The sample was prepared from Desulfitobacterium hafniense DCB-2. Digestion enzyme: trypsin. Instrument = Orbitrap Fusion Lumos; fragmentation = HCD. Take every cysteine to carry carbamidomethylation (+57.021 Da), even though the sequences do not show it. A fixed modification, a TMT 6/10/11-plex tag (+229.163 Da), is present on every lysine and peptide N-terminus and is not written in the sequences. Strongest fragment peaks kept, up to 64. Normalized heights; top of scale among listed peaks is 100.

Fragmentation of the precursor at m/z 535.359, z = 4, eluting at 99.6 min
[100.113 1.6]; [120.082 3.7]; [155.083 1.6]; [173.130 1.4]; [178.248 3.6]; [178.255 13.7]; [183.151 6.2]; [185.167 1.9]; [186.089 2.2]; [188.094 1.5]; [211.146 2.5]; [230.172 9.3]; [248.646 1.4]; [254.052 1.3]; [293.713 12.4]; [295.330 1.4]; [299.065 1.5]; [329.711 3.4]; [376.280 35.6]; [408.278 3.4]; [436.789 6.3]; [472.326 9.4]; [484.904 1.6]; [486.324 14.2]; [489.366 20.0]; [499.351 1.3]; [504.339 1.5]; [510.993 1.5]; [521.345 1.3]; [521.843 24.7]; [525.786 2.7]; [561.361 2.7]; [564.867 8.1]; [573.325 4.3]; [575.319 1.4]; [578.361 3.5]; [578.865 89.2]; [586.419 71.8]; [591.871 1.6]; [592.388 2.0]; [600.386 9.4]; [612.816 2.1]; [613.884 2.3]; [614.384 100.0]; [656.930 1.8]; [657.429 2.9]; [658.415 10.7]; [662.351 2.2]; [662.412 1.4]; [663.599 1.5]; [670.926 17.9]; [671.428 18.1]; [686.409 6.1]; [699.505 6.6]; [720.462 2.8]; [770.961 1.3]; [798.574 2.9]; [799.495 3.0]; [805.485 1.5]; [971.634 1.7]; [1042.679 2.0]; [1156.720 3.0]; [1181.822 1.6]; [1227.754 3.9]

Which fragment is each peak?
  376.28 y1 +K
  489.37 y2 +I
  586.42 y3 +P
  293.71 y3++
  699.51 y4 +L
  798.57 y5 +V
  408.28 b3++ +KVE
  436.79 b4++ +G
  971.63 b5 +V
  486.32 b5++
  1042.68 b6 +A
  521.84 b6++
  1156.72 b7 +N
  578.87 b7++
  1227.75 b8 +A
  614.38 b8++
  670.93 b9++ +I
  720.46 b10++ +V
  662.41 b9-NH3++
  183.15 int. LP-CO
  186.09 int. AN
  211.15 int. LP
  230.17 cleaved tag
  671.43 b9++ 13C

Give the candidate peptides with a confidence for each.
KVEGVANAIVLPIK, probability 0.99

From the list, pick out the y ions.
y1, y2, y3, y4 and y5.

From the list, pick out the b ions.
b3, b4, b5, b6, b7, b8, b9 and b10.